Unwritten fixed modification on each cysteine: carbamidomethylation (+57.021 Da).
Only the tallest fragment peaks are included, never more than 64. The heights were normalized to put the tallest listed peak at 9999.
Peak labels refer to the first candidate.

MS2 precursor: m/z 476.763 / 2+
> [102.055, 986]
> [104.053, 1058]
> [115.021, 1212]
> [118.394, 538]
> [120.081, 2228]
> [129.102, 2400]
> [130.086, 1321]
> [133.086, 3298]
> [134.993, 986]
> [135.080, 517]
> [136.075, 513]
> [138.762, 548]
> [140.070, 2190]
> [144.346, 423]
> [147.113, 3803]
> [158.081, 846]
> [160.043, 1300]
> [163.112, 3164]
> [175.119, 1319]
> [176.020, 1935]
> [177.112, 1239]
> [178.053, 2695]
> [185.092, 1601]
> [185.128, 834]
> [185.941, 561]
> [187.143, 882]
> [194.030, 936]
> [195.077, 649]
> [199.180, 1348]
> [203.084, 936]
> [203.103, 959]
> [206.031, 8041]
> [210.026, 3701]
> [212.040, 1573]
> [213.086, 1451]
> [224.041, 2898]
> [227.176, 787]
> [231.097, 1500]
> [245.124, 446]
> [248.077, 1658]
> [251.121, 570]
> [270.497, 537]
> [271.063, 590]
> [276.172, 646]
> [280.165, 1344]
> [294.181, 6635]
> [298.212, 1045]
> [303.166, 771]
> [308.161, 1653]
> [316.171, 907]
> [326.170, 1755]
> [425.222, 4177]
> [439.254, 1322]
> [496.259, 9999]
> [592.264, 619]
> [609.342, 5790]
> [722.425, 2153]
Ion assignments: y_1 147.113 | y_2 294.181 | y_3 425.222 | y_4 496.259 | y_5 609.342 | y_6 722.425 | b_2 231.097 | y_1-H2O 129.102 | y_1-NH3 130.086 | y_2-H2O 276.172 | b_2-H2O 213.086 | b_3-H2O 326.170 | b_4-H2O 439.254 | a_1 102.055 | a_2 203.103 | int LA 185.128 | int LL-CO 199.180 | int AM 203.084 | int LL 227.176 | int LLA 298.212 | int LAM 316.171 | M immonium 104.053 | F immonium 120.081
Peptide candidates:
- ETLLAMFK (confidence 0.99)
Modifications: none
Elemental formula: C44H73N9O12S
Monoisotopic mass: 951.5099 Da
Protein match: Threonine--tRNA ligase 1, cytoplasmic (TARS1, P26639)
Taxon: Homo sapiens
Precursor neutral mass: 951.511 Da

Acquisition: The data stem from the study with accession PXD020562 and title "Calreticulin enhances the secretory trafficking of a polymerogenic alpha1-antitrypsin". Sample organism: Homo sapiens. Recorded for this sample: strain: Huh7.5; material: hepatoma cells; treatment: transfected with eYFP-ATZ; extract: GFP-Trap pull-down of eYFP-ATZ. Digestion: trypsin. The peptide ions were fragmented by HCD.